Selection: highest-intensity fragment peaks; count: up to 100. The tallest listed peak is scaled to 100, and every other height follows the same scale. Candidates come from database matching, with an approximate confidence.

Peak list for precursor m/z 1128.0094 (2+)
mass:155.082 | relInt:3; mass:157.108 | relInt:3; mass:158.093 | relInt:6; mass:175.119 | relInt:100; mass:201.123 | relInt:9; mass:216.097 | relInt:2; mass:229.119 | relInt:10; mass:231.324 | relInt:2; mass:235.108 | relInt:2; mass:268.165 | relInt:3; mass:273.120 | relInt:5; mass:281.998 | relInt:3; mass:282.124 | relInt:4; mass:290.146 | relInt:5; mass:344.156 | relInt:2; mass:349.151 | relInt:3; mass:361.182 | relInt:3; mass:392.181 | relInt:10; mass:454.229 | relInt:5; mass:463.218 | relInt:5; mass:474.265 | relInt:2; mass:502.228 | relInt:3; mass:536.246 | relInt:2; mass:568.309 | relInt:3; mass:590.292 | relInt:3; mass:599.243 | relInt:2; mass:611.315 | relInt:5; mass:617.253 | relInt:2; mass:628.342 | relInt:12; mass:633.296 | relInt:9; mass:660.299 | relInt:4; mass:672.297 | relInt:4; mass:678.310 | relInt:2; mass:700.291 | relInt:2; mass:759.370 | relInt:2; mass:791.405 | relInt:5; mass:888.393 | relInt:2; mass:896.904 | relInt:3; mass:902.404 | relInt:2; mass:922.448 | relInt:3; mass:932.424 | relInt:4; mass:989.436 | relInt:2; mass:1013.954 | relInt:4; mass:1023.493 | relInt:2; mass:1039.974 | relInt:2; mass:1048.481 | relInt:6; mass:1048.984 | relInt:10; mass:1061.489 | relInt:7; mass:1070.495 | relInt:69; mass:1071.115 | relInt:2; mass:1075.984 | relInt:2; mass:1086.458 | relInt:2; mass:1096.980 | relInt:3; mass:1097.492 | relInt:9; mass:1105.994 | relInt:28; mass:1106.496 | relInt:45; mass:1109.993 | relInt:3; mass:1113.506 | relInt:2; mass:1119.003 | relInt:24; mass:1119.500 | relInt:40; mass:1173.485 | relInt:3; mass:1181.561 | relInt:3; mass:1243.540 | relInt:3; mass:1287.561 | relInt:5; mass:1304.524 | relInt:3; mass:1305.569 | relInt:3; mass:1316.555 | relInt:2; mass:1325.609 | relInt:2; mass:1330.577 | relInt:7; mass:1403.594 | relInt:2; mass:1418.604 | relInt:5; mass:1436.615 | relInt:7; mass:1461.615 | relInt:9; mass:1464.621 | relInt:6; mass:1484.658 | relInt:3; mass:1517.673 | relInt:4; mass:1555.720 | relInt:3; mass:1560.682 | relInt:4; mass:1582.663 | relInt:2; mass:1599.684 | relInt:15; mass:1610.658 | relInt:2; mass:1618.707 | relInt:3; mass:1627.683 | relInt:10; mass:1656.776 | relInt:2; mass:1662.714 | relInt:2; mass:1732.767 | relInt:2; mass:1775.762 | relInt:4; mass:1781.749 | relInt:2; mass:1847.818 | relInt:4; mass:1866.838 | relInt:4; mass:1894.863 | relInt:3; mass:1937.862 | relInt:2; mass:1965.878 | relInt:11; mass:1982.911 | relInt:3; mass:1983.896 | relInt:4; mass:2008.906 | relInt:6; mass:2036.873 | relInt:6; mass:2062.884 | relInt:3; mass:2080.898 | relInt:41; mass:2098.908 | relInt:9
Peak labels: none made
Sequences that fit: no reliable match

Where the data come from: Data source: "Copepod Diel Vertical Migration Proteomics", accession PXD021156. Recorded for this sample: organism: Pleuromamma xiphias; material: whole body (single copepod); setting: open ocean, subtropical Atlantic, plankton tow. Digestion: trypsin. The instrument was Q Exactive, and the fragmentation method was HCD.